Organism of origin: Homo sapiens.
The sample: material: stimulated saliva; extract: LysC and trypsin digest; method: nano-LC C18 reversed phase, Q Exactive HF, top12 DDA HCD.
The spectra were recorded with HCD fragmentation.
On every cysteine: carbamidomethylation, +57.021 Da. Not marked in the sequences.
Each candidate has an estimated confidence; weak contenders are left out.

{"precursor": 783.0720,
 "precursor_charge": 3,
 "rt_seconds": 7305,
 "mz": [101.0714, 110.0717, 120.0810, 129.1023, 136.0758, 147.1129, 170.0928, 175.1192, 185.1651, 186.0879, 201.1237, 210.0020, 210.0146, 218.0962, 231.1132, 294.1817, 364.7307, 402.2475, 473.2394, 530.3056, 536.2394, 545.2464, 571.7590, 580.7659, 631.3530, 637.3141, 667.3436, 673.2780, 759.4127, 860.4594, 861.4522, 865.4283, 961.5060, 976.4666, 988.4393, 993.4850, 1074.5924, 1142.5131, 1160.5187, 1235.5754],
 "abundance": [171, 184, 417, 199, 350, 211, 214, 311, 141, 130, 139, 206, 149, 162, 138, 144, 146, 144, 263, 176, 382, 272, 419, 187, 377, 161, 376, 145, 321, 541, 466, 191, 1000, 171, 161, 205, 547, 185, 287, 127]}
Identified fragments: 101.07: immonium Q; 120.08: immonium F; 175.12: y_1+; 186.09: b_2+; 402.25: y_3+; 530.31: y_4+; 536.24: b_10-H2O++; 545.25: b_10++; 571.76: b_11-H2O++; 580.77: b_11++; 631.35: y_5+; 637.31: b_12++; 673.28: b_6+; 759.41: y_6+; 860.46: y_7+; 961.51: y_8+; 988.44: b_9+; 1074.59: y_9+; 1142.51: b_11-H2O+; 1160.52: b_11+
Call: ANEDKDPAFTALLTTQTQVQR
Confidence in the match: 99%
Modified residues: none
Theoretical neutral mass: 2346.1816 Da
Matched intensity: 60%
Backbone bonds with an ion: 13 of 20
Species: Homo sapiens
Neutral mass: 2346.194 Da
Residues the ladder does not order: A1-N2, E3-D6, P7-F9, V19-Q20